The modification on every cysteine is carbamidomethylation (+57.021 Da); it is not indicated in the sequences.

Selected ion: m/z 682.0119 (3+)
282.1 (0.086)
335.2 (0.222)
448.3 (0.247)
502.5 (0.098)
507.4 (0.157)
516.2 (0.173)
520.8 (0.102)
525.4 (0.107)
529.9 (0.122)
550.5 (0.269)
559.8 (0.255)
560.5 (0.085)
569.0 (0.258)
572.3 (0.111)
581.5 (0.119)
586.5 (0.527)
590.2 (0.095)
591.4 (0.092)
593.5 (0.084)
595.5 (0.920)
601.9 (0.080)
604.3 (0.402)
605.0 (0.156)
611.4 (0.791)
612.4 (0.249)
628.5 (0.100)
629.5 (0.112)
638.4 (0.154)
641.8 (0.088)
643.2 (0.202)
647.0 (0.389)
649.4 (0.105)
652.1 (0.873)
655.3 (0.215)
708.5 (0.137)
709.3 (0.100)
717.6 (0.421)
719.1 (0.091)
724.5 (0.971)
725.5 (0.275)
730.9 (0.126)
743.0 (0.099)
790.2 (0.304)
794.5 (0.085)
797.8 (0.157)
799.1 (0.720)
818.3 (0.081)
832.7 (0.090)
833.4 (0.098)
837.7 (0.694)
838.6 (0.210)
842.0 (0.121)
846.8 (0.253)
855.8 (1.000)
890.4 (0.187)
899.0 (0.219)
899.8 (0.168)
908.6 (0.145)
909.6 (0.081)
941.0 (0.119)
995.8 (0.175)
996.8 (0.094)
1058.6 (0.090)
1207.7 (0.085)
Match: SGYSHSETSLSAIIYLSTK
Estimated confidence: 0.99
Precursor mass error: -1.1 ppm; Matched intensity: 63%; Backbone bonds with an ion: 9 of 18; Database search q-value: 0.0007; Order taken from the database: S1-E7, T8-L10, T18-K19
Assignments: 335.2 (y3) | 448.3 (y4) | 525.4 (b10^2) | 569.0 (b11^2) | 593.5 (y5-18) | 595.5 (b12-18^2) | 604.3 (b12^2) | 611.4 (y5) | 612.4 (y5 M+1) | 649.4 (y12^2) | 652.1 (b13-18^2) | 708.5 (b14-18^2) | 717.6 (b14^2) | 724.5 (y6) | 725.5 (y6 M+1) | 790.2 (b15-18^2) | 799.1 (b15^2) | 837.7 (y7) | 838.6 (y7 M+1) | 855.8 (b16^2) | 899.0 (b17^2) | 908.6 (y8) | 909.6 (y8 M+1) | 995.8 (y9) | 996.8 (y9 M+1) | 1207.7 (b12)

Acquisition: Sample: Gallus gallus. The sample: strain: Lohmann Tradition laying hens; material: egg vitelline membrane; time: 28 days storage; treatment: storage at 20 °C. Enzyme used for proteolysis: trypsin. Data acquired on LTQ Orbitrap Velos. Fragment m/z values are accurate only to about 0.5.